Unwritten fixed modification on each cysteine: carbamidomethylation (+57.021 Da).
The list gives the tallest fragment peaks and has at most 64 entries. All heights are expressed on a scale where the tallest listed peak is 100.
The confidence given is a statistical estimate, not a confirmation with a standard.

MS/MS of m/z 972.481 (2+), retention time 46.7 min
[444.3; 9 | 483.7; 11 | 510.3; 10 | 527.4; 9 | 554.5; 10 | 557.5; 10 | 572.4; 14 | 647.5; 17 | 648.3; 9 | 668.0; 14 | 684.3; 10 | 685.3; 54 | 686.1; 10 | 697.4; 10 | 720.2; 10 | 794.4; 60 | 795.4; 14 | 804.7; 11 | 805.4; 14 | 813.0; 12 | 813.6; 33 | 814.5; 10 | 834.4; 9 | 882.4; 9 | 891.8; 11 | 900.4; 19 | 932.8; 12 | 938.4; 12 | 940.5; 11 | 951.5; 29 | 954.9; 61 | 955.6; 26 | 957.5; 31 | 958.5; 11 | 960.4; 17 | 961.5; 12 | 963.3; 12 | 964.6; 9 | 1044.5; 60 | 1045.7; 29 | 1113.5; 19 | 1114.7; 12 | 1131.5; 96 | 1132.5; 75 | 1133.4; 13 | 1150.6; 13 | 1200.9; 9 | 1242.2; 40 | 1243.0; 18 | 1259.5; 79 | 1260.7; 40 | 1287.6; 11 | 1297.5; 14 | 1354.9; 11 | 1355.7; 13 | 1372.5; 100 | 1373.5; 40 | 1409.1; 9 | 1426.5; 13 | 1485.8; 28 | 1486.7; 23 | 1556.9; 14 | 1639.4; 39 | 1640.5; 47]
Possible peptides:
* MGAQALIQSSYFENVGTK 99%
Formula: C85H134N22O28S; Calculated mass: 1942.9459 Da; Explained intensity: 58%; Precursor neutral mass: 1942.947 Da; Residues the ladder does not order: M1-Q4, N14-K18
Fragment ions:
647.5 → y6
794.4 → y7
957.5 → y8
1044.5 → y9
1131.5 → y10
1259.5 → y11
1372.5 → y12
1485.8 → y13
1556.9 → y14
572.4 → b6
685.3 → b7
813.6 → b8
900.4 → b9
1150.6 → b11
1297.5 → b12
1426.5 → b13
1113.5 → y10-18
882.4 → b9-18
963.3 → precursor-18^2+
814.5 → b8 13C
958.5 → y8 13C
1045.7 → y9 13C
1114.7 → y10-18 13C
1132.5 → y10 13C
1373.5 → y12 13C
1486.7 → y13 13C

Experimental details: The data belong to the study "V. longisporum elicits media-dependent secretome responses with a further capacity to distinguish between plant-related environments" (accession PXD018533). The sample derives from Verticillium longisporum. Sample conditions: strain: Vl43; material: culture supernatant (exoproteome); medium: simulated xylem medium; time: 4 days in test medium after 4 days pre-culture. The protein sample was treated with trypsin for digestion. The measurements used LTQ Orbitrap Velos as the mass spectrometer and CID for fragmentation. Fragment m/z values are accurate only to about 0.5.